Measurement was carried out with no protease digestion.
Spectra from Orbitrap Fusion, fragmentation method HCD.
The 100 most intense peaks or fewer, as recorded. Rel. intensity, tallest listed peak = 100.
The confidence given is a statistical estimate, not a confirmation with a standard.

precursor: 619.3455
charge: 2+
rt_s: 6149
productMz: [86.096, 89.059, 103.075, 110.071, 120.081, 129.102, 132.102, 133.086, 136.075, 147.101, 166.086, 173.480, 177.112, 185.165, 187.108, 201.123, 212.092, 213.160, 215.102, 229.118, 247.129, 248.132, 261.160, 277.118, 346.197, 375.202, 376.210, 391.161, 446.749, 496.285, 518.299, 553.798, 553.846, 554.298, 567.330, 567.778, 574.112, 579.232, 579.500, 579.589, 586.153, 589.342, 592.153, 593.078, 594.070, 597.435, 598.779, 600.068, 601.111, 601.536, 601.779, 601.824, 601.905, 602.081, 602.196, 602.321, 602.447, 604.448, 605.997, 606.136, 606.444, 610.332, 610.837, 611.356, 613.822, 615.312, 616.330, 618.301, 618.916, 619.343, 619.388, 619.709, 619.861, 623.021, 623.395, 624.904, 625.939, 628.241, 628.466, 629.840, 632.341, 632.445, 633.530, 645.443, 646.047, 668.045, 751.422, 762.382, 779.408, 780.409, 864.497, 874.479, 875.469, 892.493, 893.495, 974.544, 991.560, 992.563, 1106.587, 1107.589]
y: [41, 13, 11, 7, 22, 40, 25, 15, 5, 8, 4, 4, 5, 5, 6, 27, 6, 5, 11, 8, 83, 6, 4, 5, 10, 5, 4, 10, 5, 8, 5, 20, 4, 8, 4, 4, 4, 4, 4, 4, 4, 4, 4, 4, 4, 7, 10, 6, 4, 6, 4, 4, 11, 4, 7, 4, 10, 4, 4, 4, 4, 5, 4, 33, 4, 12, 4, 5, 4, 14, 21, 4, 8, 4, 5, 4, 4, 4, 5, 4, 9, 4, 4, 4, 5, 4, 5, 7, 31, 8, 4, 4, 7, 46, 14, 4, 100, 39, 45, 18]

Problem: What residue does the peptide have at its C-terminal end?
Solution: L/I, that is, leucine or isoleucine.

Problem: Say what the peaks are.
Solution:
  132.10 y1
  247.13 y2
  346.20 y3
  518.30 b4
  632.34 b5
  779.41 b6
  892.49 b7
  446.75 b7(2+)
  991.56 b8
  496.29 b8(2+)
  1106.59 b9
  553.80 b9(2+)
  229.12 y2-H2O
  615.31 b5-NH3
  762.38 b6-NH3
  874.48 b7-H2O
  875.47 b7-NH3
  974.54 b8-NH3
  864.50 a7
  619.34 prec(2+)
  185.17 internal LV-CO
  187.11 internal VD-CO
  213.16 internal LV
  215.10 internal VD
  261.16 internal LF
  277.12 internal FE
  375.20 internal NFL
  391.16 internal FEN
  86.10 imm(L/I)
  120.08 imm(F)
  248.13 y2 isotope
  554.30 b9(2+) isotope
  780.41 b6 isotope
  893.50 b7 isotope
  992.56 b8 isotope
  1107.59 b9 isotope

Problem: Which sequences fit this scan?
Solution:
- KLFENFLVDI [0.99]

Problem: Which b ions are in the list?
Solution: b4, b5, b6, b7, b8 and b9.

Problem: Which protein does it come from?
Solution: Inositol 1,4,5-trisphosphate-gated calcium channel ITPR1 (ITPR1, Q14643), residues 1458 to 1467.